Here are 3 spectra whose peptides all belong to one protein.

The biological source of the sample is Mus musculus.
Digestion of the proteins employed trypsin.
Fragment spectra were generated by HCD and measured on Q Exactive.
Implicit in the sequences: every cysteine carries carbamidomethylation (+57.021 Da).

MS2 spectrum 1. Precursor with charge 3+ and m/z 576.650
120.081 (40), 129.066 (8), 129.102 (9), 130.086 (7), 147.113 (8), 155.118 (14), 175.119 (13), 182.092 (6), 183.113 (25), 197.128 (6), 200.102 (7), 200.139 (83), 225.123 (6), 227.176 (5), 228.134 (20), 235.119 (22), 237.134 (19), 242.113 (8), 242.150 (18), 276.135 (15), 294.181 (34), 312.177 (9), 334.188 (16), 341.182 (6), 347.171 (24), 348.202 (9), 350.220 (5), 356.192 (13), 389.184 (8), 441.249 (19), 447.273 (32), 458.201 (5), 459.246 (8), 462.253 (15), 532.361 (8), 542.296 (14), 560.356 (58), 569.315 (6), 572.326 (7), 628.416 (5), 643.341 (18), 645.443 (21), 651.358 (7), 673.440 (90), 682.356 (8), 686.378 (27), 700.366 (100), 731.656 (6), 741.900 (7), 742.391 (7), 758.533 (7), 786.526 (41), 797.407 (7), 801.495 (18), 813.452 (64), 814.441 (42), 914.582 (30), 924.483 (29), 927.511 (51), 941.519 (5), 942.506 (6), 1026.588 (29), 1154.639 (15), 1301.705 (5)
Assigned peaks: y1 (175.119) | y2 (312.177) | y3 (459.246) | y4 (572.326) | y5 (686.378) | y6 (814.441) | y7 (927.511) | y8 (1026.588) | y9 (1154.639) | y10 (1301.705) | y10 2+ (651.358) | b2 (228.134) | b3 (356.192) | y6-NH3 (797.407) | y9-NH3 2+ (569.315) | y12-NH3 2+ (742.391) | a2 (200.139) | internal-QAF (347.171) | immonium F (120.081)
Peptide: NLQAFQVLQNLFHR
Posterior probability: 0.99

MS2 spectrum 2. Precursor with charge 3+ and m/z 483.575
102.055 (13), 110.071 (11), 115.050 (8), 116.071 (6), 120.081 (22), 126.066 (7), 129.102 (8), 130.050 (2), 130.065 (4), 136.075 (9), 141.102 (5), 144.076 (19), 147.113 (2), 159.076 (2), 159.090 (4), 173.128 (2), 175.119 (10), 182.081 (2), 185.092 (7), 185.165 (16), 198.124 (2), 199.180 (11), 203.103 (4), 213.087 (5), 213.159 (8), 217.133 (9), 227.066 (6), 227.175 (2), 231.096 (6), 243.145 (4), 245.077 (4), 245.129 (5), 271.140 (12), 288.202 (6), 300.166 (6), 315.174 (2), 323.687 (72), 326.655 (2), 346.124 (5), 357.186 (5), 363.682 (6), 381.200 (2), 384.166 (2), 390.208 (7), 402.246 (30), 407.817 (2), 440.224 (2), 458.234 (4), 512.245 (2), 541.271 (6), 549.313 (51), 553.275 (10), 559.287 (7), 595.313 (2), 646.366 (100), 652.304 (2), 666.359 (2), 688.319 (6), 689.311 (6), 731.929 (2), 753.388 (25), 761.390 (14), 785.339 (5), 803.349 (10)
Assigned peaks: y1 (175.119) | y2 (288.202) | y3 (402.246) | y4 (549.313) | y5 (646.366) | y5 2+ (323.687) | y6 (761.390) | y6 2+ (381.200) | b2 (300.166) | b3 (357.186) | b4 (458.234) | b5 (559.287) | b6 (688.319) | b7 (803.349) | y5-NH3 2+ (315.174) | b4-H2O (440.224) | b5-H2O (541.271) | b5-H2O 2+ (271.140) | b7-H2O (785.339) | internal-GT (159.076) | internal-DP-CO (185.092) | internal-TT (203.103) | internal-DP (213.087) | internal-PF-CO (217.133) | internal-ED-H2O (227.066) | internal-TE (231.096) | internal-ED (245.077) | internal-PF (245.129) | internal-TED (346.124) | immonium E (102.055) | immonium F (120.081)
Peptide: GK(gg)GTTEDPFNLR
Posterior probability: 0.99

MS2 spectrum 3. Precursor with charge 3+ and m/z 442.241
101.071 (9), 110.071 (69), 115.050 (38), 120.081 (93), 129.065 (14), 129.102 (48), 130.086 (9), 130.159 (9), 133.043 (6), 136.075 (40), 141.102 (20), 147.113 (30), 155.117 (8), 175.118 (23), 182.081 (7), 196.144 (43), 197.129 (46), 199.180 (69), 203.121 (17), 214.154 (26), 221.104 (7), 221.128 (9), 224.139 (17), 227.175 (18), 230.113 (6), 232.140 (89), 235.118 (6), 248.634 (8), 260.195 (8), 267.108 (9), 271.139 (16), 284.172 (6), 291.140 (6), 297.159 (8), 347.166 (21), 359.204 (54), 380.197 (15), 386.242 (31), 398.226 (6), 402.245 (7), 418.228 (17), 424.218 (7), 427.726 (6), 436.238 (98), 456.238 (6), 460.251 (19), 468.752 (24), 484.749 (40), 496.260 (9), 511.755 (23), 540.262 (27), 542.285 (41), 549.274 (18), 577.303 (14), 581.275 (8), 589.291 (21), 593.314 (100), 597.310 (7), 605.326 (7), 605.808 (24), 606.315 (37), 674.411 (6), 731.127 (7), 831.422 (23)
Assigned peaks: y1 (175.118) | y3 (359.204) | y4 (496.260) | y4 2+ (248.634) | y5 (593.314) | y5 2+ (297.159) | y6 2+ (418.228) | y7 2+ (468.752) | y8 2+ (542.285) | b2-H2O (224.139) | a1 (101.071) | a2 (214.154) | prec-H2O 3+ (436.238) | immonium H (110.071) | immonium F (120.081)
Peptide: QIFTK(gg)PHPSR
Posterior probability: 0.99

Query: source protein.
WD repeat- and FYVE domain-containing protein 4 (Wdfy4, E9Q2M9).